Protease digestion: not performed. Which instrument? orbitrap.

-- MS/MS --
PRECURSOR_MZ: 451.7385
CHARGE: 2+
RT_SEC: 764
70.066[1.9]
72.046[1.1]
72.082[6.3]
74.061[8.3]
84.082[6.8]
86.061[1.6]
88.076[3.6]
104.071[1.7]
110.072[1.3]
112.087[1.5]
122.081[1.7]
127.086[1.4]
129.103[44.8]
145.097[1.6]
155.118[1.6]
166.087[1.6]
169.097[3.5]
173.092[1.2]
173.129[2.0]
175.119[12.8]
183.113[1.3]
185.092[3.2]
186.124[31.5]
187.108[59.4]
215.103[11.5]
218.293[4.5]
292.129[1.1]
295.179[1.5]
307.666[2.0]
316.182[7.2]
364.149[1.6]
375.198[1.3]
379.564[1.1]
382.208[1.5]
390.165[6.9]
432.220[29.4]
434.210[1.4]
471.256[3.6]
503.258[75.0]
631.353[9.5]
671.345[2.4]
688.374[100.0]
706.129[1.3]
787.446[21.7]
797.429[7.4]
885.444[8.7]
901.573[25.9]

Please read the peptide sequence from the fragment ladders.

Precursor neutral mass is 901.462 Da (m/z 451.7385, charge state 2+).

Series: y; read from: C-terminus; start: water plus a proton (19.018):
y1 175.119: +156.101 = R
y3 375.198: +200.079 = a mass that would fit A + E, or C + P
y4 432.220: +57.022 = G
y5 503.258: +71.038 = A
y6 631.353: +128.095 = K
y7 688.374: +57.021 = G
y8 787.446: +99.072 = V
MH+ exceeds the last y ion by 115.02, corresponding to D

b series from the N-terminal end, starting value H+ (1.007):
b2 215.103: +214.096 = a mass that would fit D + V
b? 471.256: +256.153 = a mass that would fit K + Q

Putting the steps together: DVGKAG(200.079 Da)R. This is not a full sequence.

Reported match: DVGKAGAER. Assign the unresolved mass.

200.079 = AE (calculated 200.080)
Calculated mass 901.462 Da; observed 901.462 Da.

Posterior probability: 0.99
Explained peaks: 688.37 (y7); 503.26 (y5); 187.11 (a2); 186.12 (int(GK)); 432.22 (y4); 787.45 (y8); 175.12 (y1); 215.10 (b2); 631.35 (y6); 316.18 (y6^2); 84.08 (imm K-NH3); 72.08 (imm V); 471.26 (b5); 671.35 (y7-NH3); 307.67 (y6-NH3^2); 112.09 (imm R-NH3); 382.21 (b4-H2O); 375.20 (y3)